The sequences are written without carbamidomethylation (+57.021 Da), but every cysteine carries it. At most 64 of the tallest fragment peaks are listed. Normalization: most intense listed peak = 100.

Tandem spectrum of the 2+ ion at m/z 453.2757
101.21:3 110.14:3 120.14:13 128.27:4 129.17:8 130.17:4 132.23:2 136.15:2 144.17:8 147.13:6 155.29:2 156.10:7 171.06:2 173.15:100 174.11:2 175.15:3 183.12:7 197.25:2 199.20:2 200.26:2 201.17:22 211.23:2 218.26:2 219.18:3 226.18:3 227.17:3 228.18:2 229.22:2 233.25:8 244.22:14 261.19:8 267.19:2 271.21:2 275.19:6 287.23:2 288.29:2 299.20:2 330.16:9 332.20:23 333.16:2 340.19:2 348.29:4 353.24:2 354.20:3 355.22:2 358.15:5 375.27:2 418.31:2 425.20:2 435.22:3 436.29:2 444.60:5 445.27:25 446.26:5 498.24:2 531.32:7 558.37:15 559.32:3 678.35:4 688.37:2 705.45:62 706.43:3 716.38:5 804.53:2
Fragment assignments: y1 +K (147.13), y2 +A (218.26), y3 +G (275.19), y4 +G (332.20), y5 +I (445.27), y6 +L (558.37), y7 +F (705.45), b2 +TV (201.17), b3 +F (348.29), y1-18 (129.17), b2-18 (183.12), b3-18 (330.16), a2 (173.15), imm. F (120.14), y5+i (446.26), y6+i (559.32), y7+i (706.43)
Top hit: TVFLIGGAK
Confidence in the match: very strong, 99%
Other candidates: n/a
Modified residues: none
Calculated mass: 904.5382 Da
Precursor error: -1.5 ppm
Share of listed intensity explained: 66%
Measured neutral mass: 904.537 Da

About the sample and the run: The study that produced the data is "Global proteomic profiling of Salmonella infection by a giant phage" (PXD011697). Source species: Salmonella phage SPN3US. Conditions of this sample: material: cells; medium: M9CA medium with glucose. Protease: trypsin. Measurements were performed with Orbitrap Fusion Lumos as the instrument. Fragment m/z values are accurate only to about 0.5.